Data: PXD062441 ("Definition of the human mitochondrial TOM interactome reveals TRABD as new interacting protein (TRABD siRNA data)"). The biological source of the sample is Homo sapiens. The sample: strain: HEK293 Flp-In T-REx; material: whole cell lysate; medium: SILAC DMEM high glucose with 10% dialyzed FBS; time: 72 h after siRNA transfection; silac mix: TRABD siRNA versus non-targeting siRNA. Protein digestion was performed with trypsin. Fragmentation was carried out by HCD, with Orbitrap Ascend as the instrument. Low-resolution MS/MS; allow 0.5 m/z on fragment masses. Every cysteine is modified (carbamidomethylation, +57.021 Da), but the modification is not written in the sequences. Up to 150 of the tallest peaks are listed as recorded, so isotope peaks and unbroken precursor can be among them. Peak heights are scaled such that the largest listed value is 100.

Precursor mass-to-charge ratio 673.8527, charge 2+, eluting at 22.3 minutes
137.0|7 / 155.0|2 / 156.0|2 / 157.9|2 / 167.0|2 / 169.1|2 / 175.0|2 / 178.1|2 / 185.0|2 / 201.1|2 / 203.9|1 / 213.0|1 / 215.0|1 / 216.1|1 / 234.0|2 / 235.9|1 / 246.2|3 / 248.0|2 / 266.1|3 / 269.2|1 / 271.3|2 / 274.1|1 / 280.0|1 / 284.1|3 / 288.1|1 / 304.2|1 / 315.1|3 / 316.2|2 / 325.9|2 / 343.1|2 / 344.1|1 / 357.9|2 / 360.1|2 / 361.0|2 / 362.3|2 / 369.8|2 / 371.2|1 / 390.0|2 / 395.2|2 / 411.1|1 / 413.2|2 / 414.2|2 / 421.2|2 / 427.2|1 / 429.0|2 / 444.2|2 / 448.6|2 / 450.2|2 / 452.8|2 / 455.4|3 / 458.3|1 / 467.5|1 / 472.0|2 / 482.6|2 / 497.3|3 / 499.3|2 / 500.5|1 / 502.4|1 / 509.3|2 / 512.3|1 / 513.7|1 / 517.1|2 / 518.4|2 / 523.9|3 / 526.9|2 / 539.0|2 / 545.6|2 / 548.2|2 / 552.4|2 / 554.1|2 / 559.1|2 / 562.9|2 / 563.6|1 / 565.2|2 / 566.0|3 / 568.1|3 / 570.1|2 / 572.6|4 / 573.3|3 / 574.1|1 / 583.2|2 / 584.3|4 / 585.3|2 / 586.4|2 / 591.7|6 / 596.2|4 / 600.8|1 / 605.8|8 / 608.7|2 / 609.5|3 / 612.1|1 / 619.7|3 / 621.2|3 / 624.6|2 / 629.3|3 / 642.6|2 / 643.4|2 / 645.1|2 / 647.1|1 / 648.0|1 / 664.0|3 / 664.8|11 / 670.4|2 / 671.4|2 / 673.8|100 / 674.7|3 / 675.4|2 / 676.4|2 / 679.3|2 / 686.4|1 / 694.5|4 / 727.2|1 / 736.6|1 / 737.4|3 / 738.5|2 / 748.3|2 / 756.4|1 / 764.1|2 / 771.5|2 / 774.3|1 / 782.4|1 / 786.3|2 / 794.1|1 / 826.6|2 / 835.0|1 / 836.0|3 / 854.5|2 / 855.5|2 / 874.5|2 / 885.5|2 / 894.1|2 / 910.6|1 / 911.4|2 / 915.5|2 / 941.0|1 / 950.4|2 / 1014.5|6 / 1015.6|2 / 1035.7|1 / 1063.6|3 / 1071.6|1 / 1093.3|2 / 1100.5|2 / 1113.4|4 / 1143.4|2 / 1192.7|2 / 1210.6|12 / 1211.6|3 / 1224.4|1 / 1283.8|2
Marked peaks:
m/z 155.0: y(1) +K(+8.01)
m/z 284.1: y(2) +E
m/z 413.2: y(3) +E
m/z 643.4: y(5) +TE
m/z 756.4: y(6) +L
m/z 885.5: y(7) +E
m/z 1014.5: y(8) +E
m/z 1113.4: y(9) +V
m/z 1210.6: y(10) +P
m/z 605.8: y(10)²⁺
m/z 1063.6: b(9)
m/z 1192.7: b(10) +E
m/z 137.0: y(1)-H2O
m/z 444.2: b(4)-H2O
m/z 573.3: b(5)-H2O
m/z 686.4: b(6)-H2O
m/z 664.8: p-H2O²⁺
m/z 1015.6: y(8) 13C
m/z 1211.6: y(10) 13C
Sequences that fit:
#1 K(+8.01)PVEELTEEEK(+8.01), near certain, 99%
Molecular formula: C45[13C]12H95N9[15N]4O23; Error: -2.9 ppm; Explained intensity: 18%; Bond coverage: 9 of 10; Organism: Homo sapiens; Neutral mass: 1345.691 Da